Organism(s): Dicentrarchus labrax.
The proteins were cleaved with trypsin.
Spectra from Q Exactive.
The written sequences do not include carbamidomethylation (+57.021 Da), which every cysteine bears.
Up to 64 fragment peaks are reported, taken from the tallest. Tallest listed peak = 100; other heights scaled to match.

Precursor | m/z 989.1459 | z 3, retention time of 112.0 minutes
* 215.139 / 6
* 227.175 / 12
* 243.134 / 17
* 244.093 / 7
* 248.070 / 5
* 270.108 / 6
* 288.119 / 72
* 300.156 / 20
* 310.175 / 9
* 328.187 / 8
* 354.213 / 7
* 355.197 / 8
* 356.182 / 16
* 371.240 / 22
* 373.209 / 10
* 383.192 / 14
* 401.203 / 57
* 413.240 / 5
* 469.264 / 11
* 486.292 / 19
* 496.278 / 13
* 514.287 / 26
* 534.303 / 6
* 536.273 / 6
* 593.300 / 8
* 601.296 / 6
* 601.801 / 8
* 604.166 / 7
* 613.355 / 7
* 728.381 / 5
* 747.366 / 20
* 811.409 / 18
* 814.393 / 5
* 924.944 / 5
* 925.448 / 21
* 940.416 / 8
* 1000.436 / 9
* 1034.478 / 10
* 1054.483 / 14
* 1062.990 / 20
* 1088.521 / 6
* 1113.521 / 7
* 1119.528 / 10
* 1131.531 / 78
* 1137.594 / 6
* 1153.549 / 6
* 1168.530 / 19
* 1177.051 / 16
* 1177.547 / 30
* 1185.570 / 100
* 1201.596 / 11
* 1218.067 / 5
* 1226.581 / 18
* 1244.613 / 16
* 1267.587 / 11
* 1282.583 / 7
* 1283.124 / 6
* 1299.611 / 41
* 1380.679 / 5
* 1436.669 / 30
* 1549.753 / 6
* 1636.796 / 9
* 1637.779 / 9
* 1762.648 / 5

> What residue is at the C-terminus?
R, that is, arginine.

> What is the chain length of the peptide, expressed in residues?
It has 27 residues.

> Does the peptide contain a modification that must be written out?
None to report.

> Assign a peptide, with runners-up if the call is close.
1. TGELLVDLGSDQTSLHNPYNGGYYPVR	very high

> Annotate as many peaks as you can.
internal EL-CO 215.139; internal LL 227.175; internal EL 243.134; internal DQ 244.093; b3-H2O 270.108; b3 288.119; internal GEL 300.156; internal LVD 328.187; y3-NH3 354.213; y3 371.240; a4 373.209; b4-H2O 383.192; b4 401.203; internal GELL 413.240; a5 486.292; b5-H2O 496.278; b5 514.287; y4 534.303; b6 613.355; b7 728.381; y7 811.409; y16-NH3^2+ 924.944; y8 925.448; y18^2+ 1034.478; y19-NH3^2+ 1054.483; y19^2+ 1062.990; y9 1088.521; y20^2+ 1119.528; y21^2+ 1177.051; y21^2+ M+1 1177.547; y10 1185.570; y22-NH3^2+ 1218.067; y22^2+ 1226.581; y11-NH3 1282.583; y23^2+ 1283.124; y11 1299.611; y12 1436.669; y13 1549.753; y14 1636.796

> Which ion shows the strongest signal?
The ion at m/z 1185.570 is y10, corresponding to the last 10 residues (PYNGGYYPVR), charge 1+.

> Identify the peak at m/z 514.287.
The ion b5 gives the peak at m/z 514.287; it corresponds to the first 5 residues (TGELL), charge 1+.